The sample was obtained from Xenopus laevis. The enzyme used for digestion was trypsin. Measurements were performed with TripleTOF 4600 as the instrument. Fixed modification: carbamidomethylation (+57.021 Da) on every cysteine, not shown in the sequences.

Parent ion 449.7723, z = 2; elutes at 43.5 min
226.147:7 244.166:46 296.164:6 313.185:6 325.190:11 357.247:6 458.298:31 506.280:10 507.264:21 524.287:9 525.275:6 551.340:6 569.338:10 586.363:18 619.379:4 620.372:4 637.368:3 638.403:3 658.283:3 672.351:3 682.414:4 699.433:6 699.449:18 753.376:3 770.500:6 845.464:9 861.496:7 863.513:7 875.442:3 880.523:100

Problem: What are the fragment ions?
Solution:
ion	m/z
y2 +PK	244.17
y3 +L	357.25
y4 +T	458.30
y5 +Q	586.36
y6 +L	699.43
b3 +QAL	313.19
y5-17	569.34
y6-17	682.41
b3-17	296.16
b5-18	524.29
b5-17	525.28
b6-18	637.37

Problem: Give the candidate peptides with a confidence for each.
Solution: QALQTLPK
ID confidence: almost certain

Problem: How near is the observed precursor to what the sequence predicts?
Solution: Compared with the calculated m/z (449.7715), the error amounts to +1.9 ppm.

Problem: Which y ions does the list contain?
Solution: y2, y3, y4, y5 and y6.

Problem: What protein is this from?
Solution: Mitochondrial import inner membrane translocase subunit TIM14 (dnajc19.L, A3KNF5), residues 35 to 42.

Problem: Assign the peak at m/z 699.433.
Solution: m/z 699.433 is y6: the last 6 residues (LQTLPK), charge 1+.